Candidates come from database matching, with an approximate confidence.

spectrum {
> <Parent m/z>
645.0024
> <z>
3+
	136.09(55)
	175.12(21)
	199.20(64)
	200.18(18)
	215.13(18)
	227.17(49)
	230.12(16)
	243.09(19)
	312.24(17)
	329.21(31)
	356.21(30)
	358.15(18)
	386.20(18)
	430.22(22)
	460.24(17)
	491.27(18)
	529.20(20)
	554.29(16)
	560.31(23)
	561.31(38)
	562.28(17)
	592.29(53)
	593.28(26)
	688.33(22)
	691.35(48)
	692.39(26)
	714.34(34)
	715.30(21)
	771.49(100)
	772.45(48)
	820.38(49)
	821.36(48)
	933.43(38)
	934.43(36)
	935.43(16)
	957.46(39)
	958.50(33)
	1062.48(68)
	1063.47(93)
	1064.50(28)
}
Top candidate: TQEAVQGYVGEPLTIEAK
How sure: very likely
Alternatives: -
Formula: C85H137N21O30
Mass error: +0.7 ppm
Bonds covered: 8 of 17
Species: Trichodesmium erythraeum
Neutral mass: 1931.985 Da
Residues the ladder does not order: T1-Q2, E3-A4, Q6-G7, Y8-V9, G10-E11, P12-L13, I15-K18
Fragment matches:
- 460.24: y4
- 561.31: y5 +T
- 771.49: y7 +PL
- 386.20: y7²⁺
- 957.46: y9 +GE
- 230.12: b2 +TQ
- 430.22: b4 +EA
- 529.20: b5 +V
- 714.34: b7 +QG
- 329.21: y3-H2O or b6²⁺
- 136.09: imm. Y
- 562.28: y5 isotope
- 715.30: b7 isotope
- 772.45: y7 isotope

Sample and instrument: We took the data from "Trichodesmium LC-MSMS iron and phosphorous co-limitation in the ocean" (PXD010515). Sample: Trichodesmium erythraeum IMS101. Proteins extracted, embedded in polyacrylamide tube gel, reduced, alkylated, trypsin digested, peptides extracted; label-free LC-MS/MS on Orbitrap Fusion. Conditions of this sample: strain: IMS101. The digestion used trypsin. Data acquired on Orbitrap Fusion. The fragment scans are low resolution (about ±0.5 m/z).